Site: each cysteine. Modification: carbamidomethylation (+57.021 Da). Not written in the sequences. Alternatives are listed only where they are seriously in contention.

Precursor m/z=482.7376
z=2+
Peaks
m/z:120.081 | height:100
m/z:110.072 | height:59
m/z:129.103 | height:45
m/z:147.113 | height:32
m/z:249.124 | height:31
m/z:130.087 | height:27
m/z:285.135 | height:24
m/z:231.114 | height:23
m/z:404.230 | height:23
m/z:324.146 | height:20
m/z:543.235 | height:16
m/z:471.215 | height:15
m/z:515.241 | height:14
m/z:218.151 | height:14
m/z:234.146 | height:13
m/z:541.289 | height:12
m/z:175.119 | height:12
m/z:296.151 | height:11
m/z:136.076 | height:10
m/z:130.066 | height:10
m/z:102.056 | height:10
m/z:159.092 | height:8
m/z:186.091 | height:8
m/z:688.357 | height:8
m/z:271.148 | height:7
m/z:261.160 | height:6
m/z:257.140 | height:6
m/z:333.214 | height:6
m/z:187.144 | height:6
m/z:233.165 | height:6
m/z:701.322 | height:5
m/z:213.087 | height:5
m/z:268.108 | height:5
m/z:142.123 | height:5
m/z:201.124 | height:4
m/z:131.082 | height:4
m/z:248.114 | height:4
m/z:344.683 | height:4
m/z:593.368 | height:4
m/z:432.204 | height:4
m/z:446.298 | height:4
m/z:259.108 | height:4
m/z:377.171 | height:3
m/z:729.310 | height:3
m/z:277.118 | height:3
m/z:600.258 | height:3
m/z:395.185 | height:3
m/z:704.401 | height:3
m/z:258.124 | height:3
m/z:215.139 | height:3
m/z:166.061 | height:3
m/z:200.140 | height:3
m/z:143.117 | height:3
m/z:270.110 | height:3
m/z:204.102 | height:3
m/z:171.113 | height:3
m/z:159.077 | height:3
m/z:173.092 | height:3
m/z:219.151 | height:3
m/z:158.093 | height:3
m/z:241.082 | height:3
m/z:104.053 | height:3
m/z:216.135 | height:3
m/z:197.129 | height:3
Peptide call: EFFHWAK (near certain)
Mods: none | Chemical formula: C49H61N11O10 | Calculated mass: 963.4603 Da | Backbone bonds with an ion: 5 of 6 | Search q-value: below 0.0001 | Species: Neurospora crassa | Order not shown by the fragments: E1-F2
Peak assignments: a1 = 102.06, H immonium = 110.07, F immonium = 120.08, y1-H2O = 129.10, y1-NH3 = 130.09, y1 = 147.11, W immonium = 159.09, y2-H2O = 200.14, y2-NH3 = 201.12, y2 = 218.15, a2 = 249.12, int FH-CO = 257.14, int WA = 258.12, b2-H2O = 259.11, y4(2+) = 271.15, b2 = 277.12, int FH = 285.14, int HW-CO = 296.15, int HW = 324.15, y5(2+) = 344.68, int HWA = 395.19, y3 = 404.23, int FFH = 432.20, int FHW = 471.22, y4 = 541.29, b4-H2O = 543.24, y5 = 688.36, b5-H2O = 729.31

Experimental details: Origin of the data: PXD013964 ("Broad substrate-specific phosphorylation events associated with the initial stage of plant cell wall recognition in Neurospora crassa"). Sampled organism(s): Neurospora crassa. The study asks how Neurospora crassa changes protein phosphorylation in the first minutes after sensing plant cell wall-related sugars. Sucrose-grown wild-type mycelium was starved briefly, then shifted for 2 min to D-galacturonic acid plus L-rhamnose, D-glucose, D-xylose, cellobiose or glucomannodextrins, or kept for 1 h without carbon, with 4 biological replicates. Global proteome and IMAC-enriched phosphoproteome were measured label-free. Recorded for this sample: strain: FGSC 2489; genotype: wild type; medium: Vogel's salts, pre-grown on 2% sucrose; treatment: D-galacturonic acid + L-rhamnose; dose: 1 mM each; time: 2 minute. The protease here was trypsin. MS/MS acquired on Q Exactive.